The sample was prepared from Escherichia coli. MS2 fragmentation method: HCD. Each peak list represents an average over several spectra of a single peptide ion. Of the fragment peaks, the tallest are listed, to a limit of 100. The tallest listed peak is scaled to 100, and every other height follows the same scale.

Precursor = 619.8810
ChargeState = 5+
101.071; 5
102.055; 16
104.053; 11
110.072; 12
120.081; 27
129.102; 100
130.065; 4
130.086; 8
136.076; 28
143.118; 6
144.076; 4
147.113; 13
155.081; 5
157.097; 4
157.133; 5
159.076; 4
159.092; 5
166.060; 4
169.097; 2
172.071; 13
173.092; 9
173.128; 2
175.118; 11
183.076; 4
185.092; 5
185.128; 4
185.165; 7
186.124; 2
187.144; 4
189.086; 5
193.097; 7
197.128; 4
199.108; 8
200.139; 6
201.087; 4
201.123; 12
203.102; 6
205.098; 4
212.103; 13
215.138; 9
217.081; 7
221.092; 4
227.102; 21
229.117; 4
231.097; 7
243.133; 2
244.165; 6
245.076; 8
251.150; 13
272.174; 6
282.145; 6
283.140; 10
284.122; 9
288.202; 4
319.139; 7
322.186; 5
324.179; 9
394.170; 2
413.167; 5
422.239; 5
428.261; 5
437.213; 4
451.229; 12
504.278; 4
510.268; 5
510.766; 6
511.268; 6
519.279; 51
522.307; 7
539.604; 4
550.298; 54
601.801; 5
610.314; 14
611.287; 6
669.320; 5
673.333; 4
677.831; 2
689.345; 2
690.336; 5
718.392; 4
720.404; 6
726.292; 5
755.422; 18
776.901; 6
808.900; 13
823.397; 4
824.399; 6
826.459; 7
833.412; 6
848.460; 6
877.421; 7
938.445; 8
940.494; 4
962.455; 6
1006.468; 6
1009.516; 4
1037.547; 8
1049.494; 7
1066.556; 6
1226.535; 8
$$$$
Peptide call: IHAEVPADESPEMTEGYEGFYHLASMKG (confidence 0.90)
Modifications: none | Elemental formula: C136H199N33O46S2 | Calculated monoisotopic mass: 3094.3688 Da | Matched intensity: 28% | From protein: Peptidase T (pepT, P29745) | Protein positions: 241-268 | Organism: Escherichia coli | Order not shown by the fragments: I1-H2, P11-G28
Explained peaks: b2 (251.150), b3 (322.186), b4 (451.229), b5 (550.298), b6^2 (324.179), b7 (718.392), b8 (833.412), b9 (962.455), b10 (1049.494), y2-H2O (186.124), y11-H2O^2 (611.287), a5 (522.307), int. PAD (284.122), int. PADE (413.167), int. HAEV (437.213), immonium E (102.055), immonium M (104.053), immonium H (110.072), immonium F (120.081), immonium Y (136.076)